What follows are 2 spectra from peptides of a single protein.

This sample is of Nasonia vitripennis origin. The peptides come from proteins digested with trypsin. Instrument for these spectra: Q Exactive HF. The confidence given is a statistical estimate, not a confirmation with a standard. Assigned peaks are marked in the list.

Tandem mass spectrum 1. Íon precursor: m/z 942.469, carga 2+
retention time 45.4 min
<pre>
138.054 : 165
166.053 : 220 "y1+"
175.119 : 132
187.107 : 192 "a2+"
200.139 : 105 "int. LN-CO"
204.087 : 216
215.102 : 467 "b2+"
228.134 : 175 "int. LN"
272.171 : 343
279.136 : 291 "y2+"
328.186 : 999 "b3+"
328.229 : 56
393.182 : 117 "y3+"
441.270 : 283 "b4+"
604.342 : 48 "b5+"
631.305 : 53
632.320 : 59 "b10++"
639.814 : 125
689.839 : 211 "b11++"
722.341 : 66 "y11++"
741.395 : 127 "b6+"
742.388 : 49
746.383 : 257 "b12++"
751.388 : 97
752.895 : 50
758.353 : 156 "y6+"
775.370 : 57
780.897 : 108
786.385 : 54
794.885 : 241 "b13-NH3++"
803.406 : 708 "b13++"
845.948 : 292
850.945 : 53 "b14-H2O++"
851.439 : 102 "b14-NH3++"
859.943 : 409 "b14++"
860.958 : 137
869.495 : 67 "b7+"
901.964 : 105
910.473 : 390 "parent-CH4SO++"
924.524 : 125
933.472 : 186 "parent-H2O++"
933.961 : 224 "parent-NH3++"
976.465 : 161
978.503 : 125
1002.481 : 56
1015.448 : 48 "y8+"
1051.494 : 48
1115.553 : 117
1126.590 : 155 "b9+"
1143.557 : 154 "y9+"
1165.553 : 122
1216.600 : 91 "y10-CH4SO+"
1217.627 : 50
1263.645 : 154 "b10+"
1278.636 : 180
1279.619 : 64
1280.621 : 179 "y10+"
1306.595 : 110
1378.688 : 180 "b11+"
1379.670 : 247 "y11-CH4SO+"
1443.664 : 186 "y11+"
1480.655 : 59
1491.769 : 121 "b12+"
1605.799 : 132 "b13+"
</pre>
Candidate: DVLIYHKQEHDLNIM[Oxidation] (99%)

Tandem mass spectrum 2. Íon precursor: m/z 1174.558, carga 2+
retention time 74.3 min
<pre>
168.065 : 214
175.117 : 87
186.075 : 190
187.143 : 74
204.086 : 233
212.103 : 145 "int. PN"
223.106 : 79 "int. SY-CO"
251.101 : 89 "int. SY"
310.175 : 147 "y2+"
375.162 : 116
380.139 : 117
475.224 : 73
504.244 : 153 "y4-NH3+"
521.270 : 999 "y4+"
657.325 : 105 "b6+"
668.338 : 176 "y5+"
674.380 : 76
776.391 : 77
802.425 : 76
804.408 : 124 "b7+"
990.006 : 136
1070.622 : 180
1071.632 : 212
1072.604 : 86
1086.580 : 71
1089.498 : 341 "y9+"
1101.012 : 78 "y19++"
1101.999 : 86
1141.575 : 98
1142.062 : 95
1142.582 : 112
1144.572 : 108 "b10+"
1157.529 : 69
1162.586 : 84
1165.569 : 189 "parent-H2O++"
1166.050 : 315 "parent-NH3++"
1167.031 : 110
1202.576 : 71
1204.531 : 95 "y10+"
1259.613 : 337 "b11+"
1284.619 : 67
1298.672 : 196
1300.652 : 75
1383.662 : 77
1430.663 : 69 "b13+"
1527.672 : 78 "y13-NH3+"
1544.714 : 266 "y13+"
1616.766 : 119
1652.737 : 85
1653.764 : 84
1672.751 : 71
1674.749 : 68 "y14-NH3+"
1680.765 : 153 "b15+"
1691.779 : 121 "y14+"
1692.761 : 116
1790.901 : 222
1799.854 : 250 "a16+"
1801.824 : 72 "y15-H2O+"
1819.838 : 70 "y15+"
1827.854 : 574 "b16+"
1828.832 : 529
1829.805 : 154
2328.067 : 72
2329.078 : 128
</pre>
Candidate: FPNGLQFPSRN[Deamidated]GNSYFPNYK (99%)

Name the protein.
Uncharacterized protein (100118565, A0A7M6UW47).

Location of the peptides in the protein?
FPNGLQFPSRNGNSYFPNYK (301-320), DVLIYHKQEHDLNIM (668-682).

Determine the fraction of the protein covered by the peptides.
35 of 683 residues (5%).